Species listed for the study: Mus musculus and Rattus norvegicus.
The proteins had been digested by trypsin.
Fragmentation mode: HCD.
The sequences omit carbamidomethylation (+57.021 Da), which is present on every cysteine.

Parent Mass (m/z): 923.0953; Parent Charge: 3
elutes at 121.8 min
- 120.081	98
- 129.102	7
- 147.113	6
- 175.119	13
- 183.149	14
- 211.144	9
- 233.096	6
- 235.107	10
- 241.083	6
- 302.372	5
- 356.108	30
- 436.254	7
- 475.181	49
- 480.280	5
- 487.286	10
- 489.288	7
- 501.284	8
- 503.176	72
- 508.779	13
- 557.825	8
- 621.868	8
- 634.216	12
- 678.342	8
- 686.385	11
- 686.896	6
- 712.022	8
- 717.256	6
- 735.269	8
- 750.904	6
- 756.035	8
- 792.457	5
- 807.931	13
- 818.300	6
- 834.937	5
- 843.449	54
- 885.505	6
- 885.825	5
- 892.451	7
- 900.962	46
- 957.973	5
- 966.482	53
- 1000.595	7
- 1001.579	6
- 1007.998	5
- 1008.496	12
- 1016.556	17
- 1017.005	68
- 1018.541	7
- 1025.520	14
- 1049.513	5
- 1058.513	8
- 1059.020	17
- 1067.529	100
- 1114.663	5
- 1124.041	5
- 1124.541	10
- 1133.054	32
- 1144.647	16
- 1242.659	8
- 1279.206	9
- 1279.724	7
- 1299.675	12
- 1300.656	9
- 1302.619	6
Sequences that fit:
1) (pyro)-QEDFMTTMDANEEKINAVVETGRR: very strong
Molecular formula: C114H183N33O43S2
Error: +1.9 ppm
Intensity explained: 76%
Backbone bonds with an ion: 16 of 23
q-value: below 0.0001
Observed mass: 2766.264 Da
Ions assigned: 120.08 is F immonium, 175.12 is y1+, 233.10 is internal MT, 241.08 is b2+, 356.11 is b3+, 475.18 is a4+, 489.29 is y4+, 501.28 is y9++, 503.18 is b4+, 557.83 is y10++, 621.87 is y11++, 634.22 is b5+, 686.39 is y12++, 686.90 is y12++ iso1, 717.26 is b6-H2O+, 735.27 is b6+, 750.90 is y13++, 807.93 is y14++, 818.30 is b7-H2O+, 834.94 is y15-NH3++, 843.45 is y15++, 892.45 is y16-NH3++, 900.96 is y16++, 957.97 is y17-NH3++, 966.48 is y17++, 1008.00 is y18-H2O++, 1008.50 is y18-NH3++, 1017.01 is y18++, 1058.51 is y19-H2O++, 1059.02 is y19-NH3++, 1067.53 is y19++, 1124.04 is y20-H2O++, 1124.54 is y20-NH3++, 1133.05 is y20++
Probably mixed in: LPPTAPGVGPLLLQLGPEPPTPHPGVSK (3+), giving 147.11 is y1+, 211.14 is b2+, 480.28 is b5+, 487.29 is y5+, 1000.60 is b11+, 1016.56 is y10+, 1242.66 is y12+, 1299.68 is y13+